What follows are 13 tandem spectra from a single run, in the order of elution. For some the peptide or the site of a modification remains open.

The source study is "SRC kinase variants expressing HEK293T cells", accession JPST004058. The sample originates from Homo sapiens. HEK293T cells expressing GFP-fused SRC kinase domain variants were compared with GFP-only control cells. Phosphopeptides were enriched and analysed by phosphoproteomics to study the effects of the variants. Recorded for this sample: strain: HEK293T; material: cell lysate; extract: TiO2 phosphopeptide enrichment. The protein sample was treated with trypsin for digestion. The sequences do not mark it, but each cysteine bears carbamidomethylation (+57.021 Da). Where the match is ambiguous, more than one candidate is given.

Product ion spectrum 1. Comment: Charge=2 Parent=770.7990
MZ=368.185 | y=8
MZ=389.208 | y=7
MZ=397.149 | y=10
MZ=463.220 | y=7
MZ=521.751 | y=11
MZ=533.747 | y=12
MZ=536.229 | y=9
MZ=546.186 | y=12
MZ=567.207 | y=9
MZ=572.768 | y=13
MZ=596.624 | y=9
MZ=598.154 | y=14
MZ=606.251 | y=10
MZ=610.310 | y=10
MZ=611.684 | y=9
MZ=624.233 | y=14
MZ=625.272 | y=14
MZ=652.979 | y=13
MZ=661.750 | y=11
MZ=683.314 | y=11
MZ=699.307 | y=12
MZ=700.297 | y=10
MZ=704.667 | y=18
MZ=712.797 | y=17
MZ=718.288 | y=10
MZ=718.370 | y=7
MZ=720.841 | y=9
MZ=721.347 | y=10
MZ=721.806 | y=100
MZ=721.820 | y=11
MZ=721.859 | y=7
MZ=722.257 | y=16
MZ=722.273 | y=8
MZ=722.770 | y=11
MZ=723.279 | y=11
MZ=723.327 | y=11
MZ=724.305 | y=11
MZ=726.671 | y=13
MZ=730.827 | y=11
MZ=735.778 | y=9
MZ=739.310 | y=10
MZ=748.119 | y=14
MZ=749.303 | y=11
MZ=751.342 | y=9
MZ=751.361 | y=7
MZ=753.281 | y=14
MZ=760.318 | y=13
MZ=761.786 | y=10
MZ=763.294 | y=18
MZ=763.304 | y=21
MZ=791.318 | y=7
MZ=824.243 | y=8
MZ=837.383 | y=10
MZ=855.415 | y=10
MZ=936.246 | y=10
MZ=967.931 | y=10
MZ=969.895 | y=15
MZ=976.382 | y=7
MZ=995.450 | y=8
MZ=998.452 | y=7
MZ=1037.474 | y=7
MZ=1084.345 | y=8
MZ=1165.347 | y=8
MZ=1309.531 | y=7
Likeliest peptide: ACESAS(ph)HDNQSVR 60%; else ACES(ph)ASHDNQSVR 15%; else ACESASHDNQS(ph)VR 15%
Fragment annotation (top candidate):
721.806  precursor-H3PO4++
761.786  precursor-H2O++
837.383  y7-H2O
855.415  y7
995.450  y9-H3PO4
1309.531  y11

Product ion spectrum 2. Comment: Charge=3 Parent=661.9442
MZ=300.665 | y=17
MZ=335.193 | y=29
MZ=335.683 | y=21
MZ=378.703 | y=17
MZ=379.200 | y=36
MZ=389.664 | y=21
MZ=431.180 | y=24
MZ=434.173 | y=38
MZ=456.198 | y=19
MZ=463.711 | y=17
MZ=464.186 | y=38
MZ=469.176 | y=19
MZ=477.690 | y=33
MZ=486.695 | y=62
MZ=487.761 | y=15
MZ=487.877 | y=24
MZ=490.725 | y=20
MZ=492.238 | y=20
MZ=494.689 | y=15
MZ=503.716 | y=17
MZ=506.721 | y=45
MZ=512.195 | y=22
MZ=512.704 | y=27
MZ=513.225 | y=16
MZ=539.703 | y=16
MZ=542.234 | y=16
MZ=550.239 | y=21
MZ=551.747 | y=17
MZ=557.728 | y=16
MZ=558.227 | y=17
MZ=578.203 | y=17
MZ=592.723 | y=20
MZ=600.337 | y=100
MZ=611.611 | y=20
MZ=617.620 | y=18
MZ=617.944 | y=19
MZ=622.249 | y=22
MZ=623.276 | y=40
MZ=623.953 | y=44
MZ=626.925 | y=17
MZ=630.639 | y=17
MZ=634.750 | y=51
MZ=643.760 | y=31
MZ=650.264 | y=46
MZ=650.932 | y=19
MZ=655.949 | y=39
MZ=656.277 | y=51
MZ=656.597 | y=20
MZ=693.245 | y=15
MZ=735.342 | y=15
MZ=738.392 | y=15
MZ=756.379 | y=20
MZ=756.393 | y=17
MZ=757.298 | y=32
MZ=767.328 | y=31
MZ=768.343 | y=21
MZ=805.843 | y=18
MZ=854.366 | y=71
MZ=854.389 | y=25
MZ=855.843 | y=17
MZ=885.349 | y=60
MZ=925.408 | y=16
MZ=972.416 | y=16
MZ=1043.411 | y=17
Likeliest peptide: THCVGDSQSSASS(ph)PPATSK 85%; else THCVGDSQSSAS(ph)SPPATSK 5%
Mass error: +3.4 ppm; Explained intensity: 41%; Order taken from the database: T1-S7, P14-A16, T17-K19
Fragment annotation (top candidate):
300.665  y6++
335.193  y3
378.703  y8-H3PO4++
434.173  b8-H2O++
477.690  b9-H2O++
486.695  b9++
506.721  y10++
550.239  y11++
600.337  y6
643.760  b13-H3PO4++
655.949  precursor-H2O+++
656.277  precursor-NH3+++
756.393  y8-H3PO4
757.298  b7
767.328  y7
854.366  y8
885.349  b8
925.408  y9

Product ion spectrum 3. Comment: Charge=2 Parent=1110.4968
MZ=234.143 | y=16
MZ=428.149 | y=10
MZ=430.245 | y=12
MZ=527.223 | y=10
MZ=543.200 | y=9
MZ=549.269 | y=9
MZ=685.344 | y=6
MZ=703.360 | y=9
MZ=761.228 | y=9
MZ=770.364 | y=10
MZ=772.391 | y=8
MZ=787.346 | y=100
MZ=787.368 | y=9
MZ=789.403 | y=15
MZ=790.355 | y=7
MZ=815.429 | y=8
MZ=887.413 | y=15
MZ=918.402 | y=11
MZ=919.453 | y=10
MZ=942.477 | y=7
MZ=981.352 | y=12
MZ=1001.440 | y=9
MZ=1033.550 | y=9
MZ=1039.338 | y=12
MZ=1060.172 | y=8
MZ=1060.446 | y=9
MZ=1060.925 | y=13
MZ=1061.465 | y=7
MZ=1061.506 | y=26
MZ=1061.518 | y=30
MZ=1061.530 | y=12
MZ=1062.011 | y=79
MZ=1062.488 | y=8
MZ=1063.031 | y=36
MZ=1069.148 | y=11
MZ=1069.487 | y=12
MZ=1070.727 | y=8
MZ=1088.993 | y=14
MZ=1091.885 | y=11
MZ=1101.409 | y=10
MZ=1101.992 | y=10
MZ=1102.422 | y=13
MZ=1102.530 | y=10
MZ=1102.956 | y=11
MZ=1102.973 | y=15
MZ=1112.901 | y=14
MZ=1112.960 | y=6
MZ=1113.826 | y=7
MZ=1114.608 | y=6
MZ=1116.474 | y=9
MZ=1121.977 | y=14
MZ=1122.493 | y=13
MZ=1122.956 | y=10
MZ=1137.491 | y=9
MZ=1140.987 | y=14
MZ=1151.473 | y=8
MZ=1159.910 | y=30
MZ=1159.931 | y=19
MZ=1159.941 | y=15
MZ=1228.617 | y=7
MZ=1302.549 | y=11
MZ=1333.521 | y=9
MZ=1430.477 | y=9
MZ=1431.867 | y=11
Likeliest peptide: VSVTTNTTDSVSDEEKVS(ph)GGK 90%
Mass error: -2.3 ppm; Explained intensity: 11%; Order taken from the database: V1-T7, T8-D9, S10-K16, S18-K21
Fragment annotation:
428.149  y4
527.223  y5
685.344  b7-H2O
703.360  b7
787.368  b8-NH3
815.429  y8-H3PO4
919.453  b9
1061.506  precursor-H3PO4++
1101.992  precursor-NH3++

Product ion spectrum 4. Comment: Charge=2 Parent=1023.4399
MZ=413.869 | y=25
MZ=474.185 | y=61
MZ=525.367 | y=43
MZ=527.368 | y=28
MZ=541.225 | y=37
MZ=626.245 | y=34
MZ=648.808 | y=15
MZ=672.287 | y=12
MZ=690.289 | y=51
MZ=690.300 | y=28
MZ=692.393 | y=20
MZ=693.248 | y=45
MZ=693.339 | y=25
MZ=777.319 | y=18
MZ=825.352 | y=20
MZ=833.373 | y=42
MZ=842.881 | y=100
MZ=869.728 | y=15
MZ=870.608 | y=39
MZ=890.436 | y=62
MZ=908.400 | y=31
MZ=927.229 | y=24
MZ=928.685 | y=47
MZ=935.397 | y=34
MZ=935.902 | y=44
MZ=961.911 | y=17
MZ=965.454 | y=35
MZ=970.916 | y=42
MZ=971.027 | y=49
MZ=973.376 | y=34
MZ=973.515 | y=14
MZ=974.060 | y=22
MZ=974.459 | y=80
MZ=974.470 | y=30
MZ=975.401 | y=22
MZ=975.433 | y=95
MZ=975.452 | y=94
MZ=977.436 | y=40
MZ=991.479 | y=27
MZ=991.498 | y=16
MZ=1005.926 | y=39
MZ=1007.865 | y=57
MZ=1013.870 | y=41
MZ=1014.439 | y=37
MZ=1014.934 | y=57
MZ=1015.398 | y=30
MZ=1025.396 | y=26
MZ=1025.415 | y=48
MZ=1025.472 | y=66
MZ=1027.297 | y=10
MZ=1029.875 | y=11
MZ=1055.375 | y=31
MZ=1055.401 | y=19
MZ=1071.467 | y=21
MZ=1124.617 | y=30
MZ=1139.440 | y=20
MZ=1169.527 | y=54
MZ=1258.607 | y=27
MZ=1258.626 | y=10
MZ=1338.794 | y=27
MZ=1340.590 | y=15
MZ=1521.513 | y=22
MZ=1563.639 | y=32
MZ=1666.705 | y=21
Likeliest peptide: KPVTVS(ph)PTT(ph)PTSPTEGEAS 55%; else KPVTVS(ph)PTTPTS(ph)PTEGEAS 10%; else KPVT(ph)VSPTT(ph)PTSPTEGEAS 5%
Fragment annotation (top candidate):
474.185  y5-H2O
672.287  y7-H2O
690.289  y7
777.319  y8
833.373  b15-H2O++
890.436  b8
935.397  b17++
935.902  b17++ M+1
961.911  b18-H2O++
970.916  b18++
974.459  precursor-H3PO4++
975.433  y10
1014.439  precursor-H2O++
1014.934  precursor-NH3++
1071.467  b9
1258.607  b12-H3PO4
1521.513  y14
1666.705  b15-NH3

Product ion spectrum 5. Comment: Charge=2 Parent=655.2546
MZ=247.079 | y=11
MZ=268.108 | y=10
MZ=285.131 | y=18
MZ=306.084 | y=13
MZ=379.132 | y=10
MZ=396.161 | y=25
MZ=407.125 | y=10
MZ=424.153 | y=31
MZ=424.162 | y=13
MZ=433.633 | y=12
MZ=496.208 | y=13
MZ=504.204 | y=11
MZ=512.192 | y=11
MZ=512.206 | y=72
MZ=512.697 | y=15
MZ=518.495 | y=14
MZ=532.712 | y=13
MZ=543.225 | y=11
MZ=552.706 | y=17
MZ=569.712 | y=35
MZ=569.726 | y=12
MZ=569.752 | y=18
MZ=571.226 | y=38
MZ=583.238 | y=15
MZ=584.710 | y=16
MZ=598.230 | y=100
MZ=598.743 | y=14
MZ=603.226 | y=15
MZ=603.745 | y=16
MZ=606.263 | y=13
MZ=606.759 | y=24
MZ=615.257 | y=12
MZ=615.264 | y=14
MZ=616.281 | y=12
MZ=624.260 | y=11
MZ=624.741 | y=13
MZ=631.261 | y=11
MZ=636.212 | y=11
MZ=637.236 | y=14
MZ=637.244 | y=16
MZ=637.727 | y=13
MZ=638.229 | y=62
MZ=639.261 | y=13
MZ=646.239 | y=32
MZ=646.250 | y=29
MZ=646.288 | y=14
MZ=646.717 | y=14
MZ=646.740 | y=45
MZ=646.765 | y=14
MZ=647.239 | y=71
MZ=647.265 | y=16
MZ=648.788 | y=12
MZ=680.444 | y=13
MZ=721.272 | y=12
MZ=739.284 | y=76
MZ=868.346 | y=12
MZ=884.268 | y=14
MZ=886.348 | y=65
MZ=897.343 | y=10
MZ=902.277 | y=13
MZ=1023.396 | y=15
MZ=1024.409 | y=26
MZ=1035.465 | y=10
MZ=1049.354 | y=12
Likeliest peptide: NGDHFSY(ph)FSR 99%
Mass error: +1.7 ppm; Explained intensity: 45%; Order taken from the database: S6-R10
Fragment annotation:
396.161  a4
407.125  b4-NH3
424.162  b4
512.206  y7++
569.726  y8++
571.226  b5
598.230  y9++
606.263  precursor-H3PO4++
646.250  precursor-H2O++
646.740  precursor-NH3++
647.239  precursor-NH3++ M+1
721.272  y5-H2O
739.284  y5
868.346  y6-H2O
884.268  b7-NH3
886.348  y6
1023.396  y7

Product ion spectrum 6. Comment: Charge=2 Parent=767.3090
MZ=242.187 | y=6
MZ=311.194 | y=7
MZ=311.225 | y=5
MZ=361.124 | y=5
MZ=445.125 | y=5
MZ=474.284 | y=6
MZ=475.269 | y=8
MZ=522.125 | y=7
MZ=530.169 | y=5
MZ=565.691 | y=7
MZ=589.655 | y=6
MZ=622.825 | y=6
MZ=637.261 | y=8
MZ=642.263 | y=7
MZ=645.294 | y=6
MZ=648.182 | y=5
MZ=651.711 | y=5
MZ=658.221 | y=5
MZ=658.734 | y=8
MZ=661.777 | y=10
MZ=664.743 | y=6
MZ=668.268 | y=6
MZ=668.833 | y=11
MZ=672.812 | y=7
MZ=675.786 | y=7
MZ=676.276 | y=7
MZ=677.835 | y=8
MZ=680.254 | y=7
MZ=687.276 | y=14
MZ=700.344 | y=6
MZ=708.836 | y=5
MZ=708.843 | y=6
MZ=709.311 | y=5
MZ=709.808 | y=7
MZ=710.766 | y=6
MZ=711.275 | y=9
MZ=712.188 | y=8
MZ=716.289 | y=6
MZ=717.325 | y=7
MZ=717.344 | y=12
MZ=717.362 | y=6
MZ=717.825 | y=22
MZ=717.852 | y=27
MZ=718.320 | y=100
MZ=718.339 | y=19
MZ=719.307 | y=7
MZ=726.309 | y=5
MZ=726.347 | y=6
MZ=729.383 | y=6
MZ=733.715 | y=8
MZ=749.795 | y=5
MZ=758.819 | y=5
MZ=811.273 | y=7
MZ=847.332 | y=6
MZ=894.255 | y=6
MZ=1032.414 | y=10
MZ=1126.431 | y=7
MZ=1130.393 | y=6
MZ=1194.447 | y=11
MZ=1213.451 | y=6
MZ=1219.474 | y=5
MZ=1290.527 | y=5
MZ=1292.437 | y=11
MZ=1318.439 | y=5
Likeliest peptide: IKS(ph)YDY(ph)EAWAK 85%; else IKSY(ph)DY(ph)EAWAK 10%
Mass error: +2.9 ppm; Explained intensity: 37%; Order taken from the database: S3-D5, Y6-E7, A10-K11
Fragment annotation (top candidate):
242.187  b2
475.269  y4
522.125  YDY(ph) internal
530.169  b7++
565.691  b8++
658.734  b9++
661.777  y10-H3PO4++
687.276  b5
710.766  y10++
718.320  precursor-H3PO4++
847.332  y6
1032.414  b8-H3PO4
1130.393  b8
1194.447  y9-H3PO4
1292.437  y9

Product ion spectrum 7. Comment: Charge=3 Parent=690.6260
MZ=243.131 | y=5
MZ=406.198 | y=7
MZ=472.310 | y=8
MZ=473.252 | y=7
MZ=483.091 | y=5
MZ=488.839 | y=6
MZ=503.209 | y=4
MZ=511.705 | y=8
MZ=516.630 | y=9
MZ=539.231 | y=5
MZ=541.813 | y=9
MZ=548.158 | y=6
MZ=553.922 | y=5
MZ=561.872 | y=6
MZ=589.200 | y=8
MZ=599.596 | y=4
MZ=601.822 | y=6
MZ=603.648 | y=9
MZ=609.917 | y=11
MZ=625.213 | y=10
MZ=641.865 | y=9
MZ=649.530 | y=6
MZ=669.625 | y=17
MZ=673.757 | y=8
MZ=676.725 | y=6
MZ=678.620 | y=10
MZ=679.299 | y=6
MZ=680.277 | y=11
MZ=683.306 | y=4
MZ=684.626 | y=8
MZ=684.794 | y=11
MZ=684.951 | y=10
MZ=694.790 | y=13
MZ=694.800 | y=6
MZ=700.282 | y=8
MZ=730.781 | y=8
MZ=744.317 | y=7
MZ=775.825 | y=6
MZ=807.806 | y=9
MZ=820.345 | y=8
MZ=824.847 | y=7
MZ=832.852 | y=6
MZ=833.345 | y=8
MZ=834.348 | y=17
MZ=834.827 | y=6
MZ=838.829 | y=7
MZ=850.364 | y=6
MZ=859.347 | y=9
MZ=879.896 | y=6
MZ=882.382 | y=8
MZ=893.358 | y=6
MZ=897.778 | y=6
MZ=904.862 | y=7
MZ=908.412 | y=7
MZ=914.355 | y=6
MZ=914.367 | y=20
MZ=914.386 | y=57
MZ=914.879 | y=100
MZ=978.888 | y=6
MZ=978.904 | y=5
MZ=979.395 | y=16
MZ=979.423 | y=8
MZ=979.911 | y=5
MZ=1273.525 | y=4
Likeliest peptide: LEYNYNSHNVY(ph)IM(ox)ADK 85%
Mass error: -1.9 ppm; Explained intensity: 17%; Order taken from the database: S7-A14, D15-K16
Fragment annotation:
243.131  b2
406.198  b3
503.209  b4-NH3
609.917  y14+++
683.306  b5
684.626  precursor-H2O+++
684.951  precursor-NH3+++
730.781  b11-NH3++
775.825  y12++
832.852  y13++
904.862  b14++
914.367  y14++
978.888  y15++
1273.525  y10

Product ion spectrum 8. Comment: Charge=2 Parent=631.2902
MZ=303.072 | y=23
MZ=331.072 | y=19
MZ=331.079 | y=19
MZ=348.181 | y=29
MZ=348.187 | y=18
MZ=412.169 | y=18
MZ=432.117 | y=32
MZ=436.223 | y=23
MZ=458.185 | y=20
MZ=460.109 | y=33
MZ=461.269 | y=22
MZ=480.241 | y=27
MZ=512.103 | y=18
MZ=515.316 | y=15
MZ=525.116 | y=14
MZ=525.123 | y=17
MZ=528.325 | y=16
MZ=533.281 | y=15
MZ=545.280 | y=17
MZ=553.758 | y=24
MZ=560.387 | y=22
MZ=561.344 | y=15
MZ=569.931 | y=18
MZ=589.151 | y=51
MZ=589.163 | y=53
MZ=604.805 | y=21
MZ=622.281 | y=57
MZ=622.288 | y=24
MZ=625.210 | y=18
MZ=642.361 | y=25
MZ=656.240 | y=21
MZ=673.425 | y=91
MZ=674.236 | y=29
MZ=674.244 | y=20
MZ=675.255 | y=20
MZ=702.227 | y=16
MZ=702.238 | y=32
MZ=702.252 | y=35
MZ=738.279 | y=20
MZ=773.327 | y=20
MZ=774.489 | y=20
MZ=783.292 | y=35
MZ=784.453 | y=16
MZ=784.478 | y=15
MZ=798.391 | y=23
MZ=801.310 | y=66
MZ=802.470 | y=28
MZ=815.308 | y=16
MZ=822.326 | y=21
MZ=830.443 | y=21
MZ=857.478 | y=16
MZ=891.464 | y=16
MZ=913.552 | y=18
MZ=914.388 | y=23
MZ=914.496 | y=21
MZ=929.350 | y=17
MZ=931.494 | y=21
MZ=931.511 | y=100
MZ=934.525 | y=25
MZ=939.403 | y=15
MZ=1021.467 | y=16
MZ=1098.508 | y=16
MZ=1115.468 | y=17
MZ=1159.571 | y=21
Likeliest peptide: SY(ph)EELVLSNK 99%
Mass error: +1.5 ppm; Explained intensity: 43%; Order taken from the database: S1-Y2, S8-N9
Fragment annotation:
303.072  a2
331.072  b2
348.187  y3
432.117  a3
460.109  b3
461.269  y4
589.151  b4
622.281  precursor-H2O++
673.425  y6
674.244  a5
702.238  b5
783.292  b6-H2O
784.453  y7-H2O
801.310  b6
802.470  y7
914.388  b7
914.496  y8-NH3
931.511  y8
1115.468  b9

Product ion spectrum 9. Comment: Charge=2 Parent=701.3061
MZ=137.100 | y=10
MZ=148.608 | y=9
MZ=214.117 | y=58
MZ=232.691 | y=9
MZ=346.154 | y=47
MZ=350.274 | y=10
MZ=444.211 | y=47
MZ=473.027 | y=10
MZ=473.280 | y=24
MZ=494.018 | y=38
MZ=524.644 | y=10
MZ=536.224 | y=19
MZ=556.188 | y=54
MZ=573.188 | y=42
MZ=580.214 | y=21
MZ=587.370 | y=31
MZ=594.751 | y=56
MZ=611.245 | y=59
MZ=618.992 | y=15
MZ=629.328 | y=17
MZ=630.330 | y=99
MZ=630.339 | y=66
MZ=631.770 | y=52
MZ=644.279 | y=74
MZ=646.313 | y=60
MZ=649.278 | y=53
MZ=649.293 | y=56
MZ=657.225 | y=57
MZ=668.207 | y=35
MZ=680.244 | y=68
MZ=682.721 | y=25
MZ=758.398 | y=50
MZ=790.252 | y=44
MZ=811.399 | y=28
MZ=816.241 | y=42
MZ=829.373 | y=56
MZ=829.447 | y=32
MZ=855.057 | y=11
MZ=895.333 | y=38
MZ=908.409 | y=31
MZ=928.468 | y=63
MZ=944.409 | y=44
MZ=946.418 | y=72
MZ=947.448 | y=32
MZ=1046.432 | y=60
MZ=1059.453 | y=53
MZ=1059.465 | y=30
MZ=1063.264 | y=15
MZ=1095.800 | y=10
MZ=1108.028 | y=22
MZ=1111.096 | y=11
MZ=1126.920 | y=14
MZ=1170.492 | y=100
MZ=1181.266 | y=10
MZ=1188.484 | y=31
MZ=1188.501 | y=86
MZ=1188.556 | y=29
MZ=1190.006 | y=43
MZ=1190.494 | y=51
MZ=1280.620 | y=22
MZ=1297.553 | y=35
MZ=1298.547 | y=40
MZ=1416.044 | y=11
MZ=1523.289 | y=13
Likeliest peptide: NVEDDY(ph)IANLR 99%
Mass error: +0.2 ppm; Explained intensity: 24%; Order taken from the database: D5-Y6, A8-R11
Fragment annotation:
214.117  b2
473.280  y4
556.188  b5-NH3
594.751  y9++
644.279  y10++
816.241  b6
944.409  y7
1059.453  y8
1170.492  y9-H2O
1188.501  y9

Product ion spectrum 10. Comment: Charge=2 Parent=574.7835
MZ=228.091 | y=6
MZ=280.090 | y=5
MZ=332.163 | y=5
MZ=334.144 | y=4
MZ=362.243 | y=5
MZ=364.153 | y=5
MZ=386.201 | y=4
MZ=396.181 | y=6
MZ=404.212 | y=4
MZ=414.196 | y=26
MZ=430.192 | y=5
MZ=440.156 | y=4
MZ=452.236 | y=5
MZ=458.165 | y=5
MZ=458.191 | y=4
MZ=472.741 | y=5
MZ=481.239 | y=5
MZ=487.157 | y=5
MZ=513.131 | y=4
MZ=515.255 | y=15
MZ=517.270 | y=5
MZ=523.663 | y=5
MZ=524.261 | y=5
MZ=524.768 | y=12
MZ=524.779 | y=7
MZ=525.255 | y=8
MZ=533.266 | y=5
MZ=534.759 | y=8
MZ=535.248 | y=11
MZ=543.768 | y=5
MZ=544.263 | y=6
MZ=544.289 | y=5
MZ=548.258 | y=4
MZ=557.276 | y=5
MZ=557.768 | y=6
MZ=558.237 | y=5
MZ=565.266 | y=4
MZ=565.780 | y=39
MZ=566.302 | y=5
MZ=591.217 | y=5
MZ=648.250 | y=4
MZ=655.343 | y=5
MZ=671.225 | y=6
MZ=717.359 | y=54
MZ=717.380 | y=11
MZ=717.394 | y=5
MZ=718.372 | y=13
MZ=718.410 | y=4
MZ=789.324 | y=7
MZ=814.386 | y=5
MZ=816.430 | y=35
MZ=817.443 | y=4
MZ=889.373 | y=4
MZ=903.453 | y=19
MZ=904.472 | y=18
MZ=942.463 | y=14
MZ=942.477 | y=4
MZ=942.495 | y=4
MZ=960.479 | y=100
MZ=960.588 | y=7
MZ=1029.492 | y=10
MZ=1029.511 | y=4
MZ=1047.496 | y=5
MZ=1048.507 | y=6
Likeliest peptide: TSGSVY(ph)ITLK 99%
Mass error: -0.1 ppm; Explained intensity: 53%; Order taken from the database: Y6-T8, L9-K10
Fragment annotation:
414.196  b5-H2O
452.236  y7++
487.157  GSVY(ph) internal
515.255  y9-H2O++
524.261  y9++
565.780  precursor-H2O++
717.359  y5
816.430  y6
889.373  b8
903.453  y7
942.463  y8-H2O
960.479  y8
1029.492  y9-H2O

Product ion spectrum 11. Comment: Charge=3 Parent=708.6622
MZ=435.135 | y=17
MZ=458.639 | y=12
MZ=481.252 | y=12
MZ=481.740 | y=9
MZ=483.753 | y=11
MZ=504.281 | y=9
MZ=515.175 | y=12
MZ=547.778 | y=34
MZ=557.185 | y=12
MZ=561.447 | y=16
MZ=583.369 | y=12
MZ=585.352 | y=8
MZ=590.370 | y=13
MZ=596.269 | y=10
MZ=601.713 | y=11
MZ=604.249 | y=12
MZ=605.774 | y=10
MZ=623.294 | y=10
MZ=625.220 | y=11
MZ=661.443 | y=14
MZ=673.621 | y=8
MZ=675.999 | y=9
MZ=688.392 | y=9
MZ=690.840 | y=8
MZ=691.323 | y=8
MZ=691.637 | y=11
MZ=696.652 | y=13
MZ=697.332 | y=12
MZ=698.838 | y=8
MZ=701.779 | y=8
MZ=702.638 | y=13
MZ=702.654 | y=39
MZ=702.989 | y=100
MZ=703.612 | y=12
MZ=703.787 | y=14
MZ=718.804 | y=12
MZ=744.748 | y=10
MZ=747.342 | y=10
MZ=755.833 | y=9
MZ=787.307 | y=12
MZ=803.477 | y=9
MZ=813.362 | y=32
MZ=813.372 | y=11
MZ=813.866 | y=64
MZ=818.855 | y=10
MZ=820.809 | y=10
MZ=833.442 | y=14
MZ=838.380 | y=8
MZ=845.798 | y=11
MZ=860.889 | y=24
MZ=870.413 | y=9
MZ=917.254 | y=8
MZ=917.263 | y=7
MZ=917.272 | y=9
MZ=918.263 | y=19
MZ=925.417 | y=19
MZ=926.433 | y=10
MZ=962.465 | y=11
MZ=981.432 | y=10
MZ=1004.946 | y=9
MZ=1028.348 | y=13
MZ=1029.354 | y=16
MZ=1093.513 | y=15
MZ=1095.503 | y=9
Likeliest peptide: QEQIDNQY(ph)HSLLELGEK 40%; else QEQIDNQYHS(ph)LLELGEK 15%
Fragment annotation (top candidate):
504.281  y9-H2O++
596.269  b5-H2O
675.999  precursor-H3PO4+++
688.392  y6
698.838  y11++
702.654  precursor-H2O+++
702.989  precursor-NH3+++
718.804  b11++
747.342  y12-NH3++
813.362  y13++
838.380  b7-H2O
860.889  y14-H2O++
925.417  y15-NH3++

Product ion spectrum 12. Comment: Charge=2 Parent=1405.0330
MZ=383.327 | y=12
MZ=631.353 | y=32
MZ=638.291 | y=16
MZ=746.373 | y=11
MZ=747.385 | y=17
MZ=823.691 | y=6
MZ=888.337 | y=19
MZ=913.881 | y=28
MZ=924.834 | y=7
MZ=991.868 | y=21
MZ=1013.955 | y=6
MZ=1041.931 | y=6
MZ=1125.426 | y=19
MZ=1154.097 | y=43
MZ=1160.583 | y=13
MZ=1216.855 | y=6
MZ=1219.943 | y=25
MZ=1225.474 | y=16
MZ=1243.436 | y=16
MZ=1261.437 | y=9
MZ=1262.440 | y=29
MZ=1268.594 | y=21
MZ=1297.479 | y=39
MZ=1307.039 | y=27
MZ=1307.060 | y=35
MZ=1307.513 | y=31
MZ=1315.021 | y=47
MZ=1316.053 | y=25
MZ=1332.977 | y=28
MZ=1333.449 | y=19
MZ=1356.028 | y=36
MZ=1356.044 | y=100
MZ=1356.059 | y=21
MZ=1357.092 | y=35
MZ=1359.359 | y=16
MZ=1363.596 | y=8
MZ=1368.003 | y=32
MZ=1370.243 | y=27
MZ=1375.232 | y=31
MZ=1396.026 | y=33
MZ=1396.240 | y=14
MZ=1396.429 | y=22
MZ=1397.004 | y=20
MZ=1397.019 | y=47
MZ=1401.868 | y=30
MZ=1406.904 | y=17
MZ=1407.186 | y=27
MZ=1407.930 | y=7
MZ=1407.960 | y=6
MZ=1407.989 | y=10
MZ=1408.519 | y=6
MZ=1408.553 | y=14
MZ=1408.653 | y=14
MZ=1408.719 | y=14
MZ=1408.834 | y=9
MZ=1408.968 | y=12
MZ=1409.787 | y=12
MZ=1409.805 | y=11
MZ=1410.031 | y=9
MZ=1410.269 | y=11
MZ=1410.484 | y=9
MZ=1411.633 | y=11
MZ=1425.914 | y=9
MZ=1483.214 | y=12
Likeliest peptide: NTFTAWS(ph)DEESDY(ph)EIDDRDVNK 25%; else NTFT(ph)AWSDEESDY(ph)EIDDRDVNK 10%; else NTFTAWSDEES(ph)DY(ph)EIDDRDVNK 10%; else NTFTAWS(ph)DEES(ph)DYEIDDRDVNK 5%
Fragment annotation (top candidate):
631.353  y5
746.373  y6
888.337  b7
1243.436  b10-H2O
1261.437  b10
1297.479  y20++
1356.044  precursor-H3PO4++
1396.026  precursor-H2O++

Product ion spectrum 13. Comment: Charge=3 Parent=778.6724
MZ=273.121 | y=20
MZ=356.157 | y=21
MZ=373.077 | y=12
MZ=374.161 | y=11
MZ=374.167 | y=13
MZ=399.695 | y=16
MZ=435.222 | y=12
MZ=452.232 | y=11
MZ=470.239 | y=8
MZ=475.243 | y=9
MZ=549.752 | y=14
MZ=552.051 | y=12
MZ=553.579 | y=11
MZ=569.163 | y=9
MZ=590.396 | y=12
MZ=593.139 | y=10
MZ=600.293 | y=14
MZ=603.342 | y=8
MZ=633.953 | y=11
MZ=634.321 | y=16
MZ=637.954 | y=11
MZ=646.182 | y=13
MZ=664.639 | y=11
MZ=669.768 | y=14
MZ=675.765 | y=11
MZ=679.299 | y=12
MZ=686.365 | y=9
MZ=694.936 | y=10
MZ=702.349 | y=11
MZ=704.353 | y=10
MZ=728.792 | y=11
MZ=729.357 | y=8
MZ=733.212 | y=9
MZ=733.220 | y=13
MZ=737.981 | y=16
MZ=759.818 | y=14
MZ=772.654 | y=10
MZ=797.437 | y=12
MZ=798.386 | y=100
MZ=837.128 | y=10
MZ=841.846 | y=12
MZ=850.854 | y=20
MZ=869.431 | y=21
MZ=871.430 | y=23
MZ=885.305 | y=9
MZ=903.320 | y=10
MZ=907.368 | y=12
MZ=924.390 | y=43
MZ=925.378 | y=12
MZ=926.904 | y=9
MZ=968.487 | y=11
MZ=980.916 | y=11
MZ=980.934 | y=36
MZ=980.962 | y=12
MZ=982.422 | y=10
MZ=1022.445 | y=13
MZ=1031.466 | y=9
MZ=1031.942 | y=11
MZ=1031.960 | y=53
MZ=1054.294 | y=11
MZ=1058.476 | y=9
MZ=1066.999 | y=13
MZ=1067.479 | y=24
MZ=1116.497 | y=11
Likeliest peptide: NSATLFSASDY(ph)EVAPPEYHR 85%
Mass error: -2.0 ppm; Explained intensity: 38%; Order taken from the database: N1-A3, S7-E12, P15-E17, Y18-R20
Fragment annotation:
273.121  b3
356.157  b4-H2O
374.167  b4
399.695  y6++
435.222  y7++
475.243  y3
634.321  b6
798.386  y6
841.846  y14-H2O++
850.854  y14++
869.431  y7
924.390  y15++
968.487  y8
980.934  y16++
1022.445  y17-H2O++
1031.466  y17++